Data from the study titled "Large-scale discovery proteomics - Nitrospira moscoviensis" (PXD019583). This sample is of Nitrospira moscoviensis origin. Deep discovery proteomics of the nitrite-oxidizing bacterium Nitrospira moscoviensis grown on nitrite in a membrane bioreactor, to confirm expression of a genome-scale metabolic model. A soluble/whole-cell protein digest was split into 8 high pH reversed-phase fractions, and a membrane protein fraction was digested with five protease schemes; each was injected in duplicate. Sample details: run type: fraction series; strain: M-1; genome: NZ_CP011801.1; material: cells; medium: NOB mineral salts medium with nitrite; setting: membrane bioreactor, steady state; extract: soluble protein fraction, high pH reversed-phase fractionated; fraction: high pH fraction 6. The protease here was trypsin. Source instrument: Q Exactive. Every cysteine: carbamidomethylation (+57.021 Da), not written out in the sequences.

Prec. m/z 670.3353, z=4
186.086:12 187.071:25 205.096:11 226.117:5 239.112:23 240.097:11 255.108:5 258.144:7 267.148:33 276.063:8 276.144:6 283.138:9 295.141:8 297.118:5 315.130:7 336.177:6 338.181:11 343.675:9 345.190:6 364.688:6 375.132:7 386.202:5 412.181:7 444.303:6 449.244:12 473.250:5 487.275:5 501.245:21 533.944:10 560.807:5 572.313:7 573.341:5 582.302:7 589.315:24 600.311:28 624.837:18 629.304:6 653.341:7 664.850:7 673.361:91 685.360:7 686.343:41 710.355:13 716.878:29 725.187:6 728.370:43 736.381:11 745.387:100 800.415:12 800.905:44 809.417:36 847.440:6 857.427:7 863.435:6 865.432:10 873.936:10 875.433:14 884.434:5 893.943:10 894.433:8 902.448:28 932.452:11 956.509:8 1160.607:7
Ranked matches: {"HTVYVAGFGEQGSPAGFSALEELRR": "99%"}
Modifications: none; Molecular formula: C119H180N34O37; Monoisotopic mass: 2677.3249 Da; Precursor error: -4.8 ppm; Share of listed intensity explained: 79%; Bond coverage: 18 of 24; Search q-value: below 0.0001; Protein match: Histidine--tRNA ligase (hisS, A0A0K2GJW2); Protein positions: 325-349; Taxon: Nitrospira moscoviensis; Observed mass: 2677.312 Da; Stretches of unproven order: H1-T2, S18-E21, L23-R25
Assigned peaks:
m/z 186.086: int. QG
m/z 187.071: int. GE
m/z 205.096: int. GF
m/z 226.117: int. PAG
m/z 239.112: b2
m/z 297.118: int. GEQ-H2O
m/z 315.130: int. GEQ
m/z 336.177: b6^2
m/z 338.181: b3
m/z 364.688: b7^2
m/z 444.303: y3
m/z 449.244: y12^3
m/z 473.250: a4
m/z 487.275: y8^2
m/z 501.245: b4
m/z 560.807: y9^2
m/z 572.313: a5
m/z 573.341: y4
m/z 582.302: b5-H2O
m/z 589.315: y10^2
m/z 600.311: b5
m/z 624.837: y11^2
m/z 653.341: b6-H2O
m/z 664.850: y12-NH3^2
m/z 673.361: y12^2
m/z 685.360: y5-NH3
m/z 710.355: b7-H2O
m/z 716.878: y13^2
m/z 728.370: b7
m/z 736.381: y14-H2O^2
m/z 745.387: y14^2
m/z 800.415: y15-H2O^2
m/z 800.905: y15-NH3^2
m/z 809.417: y15^2
m/z 847.440: a8
m/z 857.427: b8-H2O
m/z 865.432: y16-NH3^2
m/z 873.936: y16^2
m/z 875.433: b8
m/z 893.943: y17-NH3^2
m/z 902.448: y17^2
m/z 932.452: b9
m/z 956.509: y8-NH3
m/z 1160.607: y10-NH3